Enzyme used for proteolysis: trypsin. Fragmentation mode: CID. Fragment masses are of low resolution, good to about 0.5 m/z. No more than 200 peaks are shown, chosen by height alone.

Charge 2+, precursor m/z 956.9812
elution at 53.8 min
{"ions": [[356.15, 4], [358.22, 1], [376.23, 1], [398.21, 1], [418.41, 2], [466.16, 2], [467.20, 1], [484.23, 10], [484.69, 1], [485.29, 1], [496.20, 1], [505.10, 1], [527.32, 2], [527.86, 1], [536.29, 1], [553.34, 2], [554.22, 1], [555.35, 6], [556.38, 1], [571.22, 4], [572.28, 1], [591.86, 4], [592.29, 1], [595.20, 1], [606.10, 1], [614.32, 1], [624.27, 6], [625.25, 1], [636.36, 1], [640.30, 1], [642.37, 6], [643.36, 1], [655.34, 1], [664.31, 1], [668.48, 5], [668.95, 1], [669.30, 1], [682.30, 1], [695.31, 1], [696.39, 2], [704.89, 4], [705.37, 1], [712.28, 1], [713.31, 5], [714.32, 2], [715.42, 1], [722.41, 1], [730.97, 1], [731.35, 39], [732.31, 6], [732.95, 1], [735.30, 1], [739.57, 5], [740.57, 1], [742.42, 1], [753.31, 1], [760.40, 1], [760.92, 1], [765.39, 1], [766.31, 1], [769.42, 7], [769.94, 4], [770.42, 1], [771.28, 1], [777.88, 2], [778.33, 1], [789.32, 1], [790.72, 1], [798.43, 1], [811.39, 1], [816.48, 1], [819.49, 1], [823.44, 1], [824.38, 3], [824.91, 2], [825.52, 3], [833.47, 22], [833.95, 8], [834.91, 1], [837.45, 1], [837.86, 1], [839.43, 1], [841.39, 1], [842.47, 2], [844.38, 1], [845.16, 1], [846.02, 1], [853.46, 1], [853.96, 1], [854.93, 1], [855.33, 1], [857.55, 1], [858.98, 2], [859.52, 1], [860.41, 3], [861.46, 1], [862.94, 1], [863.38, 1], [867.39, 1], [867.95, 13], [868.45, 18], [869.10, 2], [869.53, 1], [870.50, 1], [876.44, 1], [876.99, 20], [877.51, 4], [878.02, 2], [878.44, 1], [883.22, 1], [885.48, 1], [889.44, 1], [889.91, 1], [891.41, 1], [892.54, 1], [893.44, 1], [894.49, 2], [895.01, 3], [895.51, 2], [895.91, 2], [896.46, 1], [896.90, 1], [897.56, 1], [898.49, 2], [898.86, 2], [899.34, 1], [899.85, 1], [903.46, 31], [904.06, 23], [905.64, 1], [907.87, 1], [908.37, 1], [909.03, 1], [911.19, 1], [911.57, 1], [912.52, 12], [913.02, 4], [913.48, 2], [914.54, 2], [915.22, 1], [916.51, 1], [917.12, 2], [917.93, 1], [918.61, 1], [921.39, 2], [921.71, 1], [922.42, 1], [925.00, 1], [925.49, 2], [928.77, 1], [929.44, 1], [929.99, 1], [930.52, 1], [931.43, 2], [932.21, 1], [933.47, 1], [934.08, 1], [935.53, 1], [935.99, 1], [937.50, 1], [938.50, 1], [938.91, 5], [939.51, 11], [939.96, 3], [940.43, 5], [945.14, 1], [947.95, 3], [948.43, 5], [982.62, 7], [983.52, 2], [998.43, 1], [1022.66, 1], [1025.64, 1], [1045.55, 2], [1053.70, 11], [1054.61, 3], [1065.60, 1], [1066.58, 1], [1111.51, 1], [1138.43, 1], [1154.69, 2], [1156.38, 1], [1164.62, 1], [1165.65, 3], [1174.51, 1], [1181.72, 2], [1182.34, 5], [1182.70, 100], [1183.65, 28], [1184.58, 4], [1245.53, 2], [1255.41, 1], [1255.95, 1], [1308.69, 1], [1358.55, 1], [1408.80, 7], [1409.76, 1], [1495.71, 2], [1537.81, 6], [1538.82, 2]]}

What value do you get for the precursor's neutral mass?
1911.948 Da = 2 × (m/z − 1.00728).

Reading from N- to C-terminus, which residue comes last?
Alanine, A.

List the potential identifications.
[+304.2071]-LHLAENAEPEEQSAA, probability 99%

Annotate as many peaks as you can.
418.41 b_1, 555.35 b_2, 556.38 b_2 iso1, 668.48 b_3, 713.31 y_7-H2O, 731.35 y_7, 732.31 y_7 iso1, 739.57 b_4, 740.57 b_4 iso1, 833.47 b_12++, 842.47 y_8-H2O, 860.41 y_8, 861.46 y_8 iso1, 867.95 b_13-H2O++, 868.45 b_5, 876.99 b_13++, 903.46 b_14-H2O++, 912.52 b_14++, 982.62 b_6, 983.52 b_6 iso1, 1053.70 b_7, 1054.61 b_7 iso1, 1165.65 b_8-NH3, 1182.70 b_8, 1183.65 b_8 iso1, 1408.80 b_10, 1409.76 b_10 iso1, 1537.81 b_11, 1538.82 b_11 iso1

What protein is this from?
Coiled-coil domain-containing protein 28B (CCDC28B, Q9BUN5), residues 186 to 200.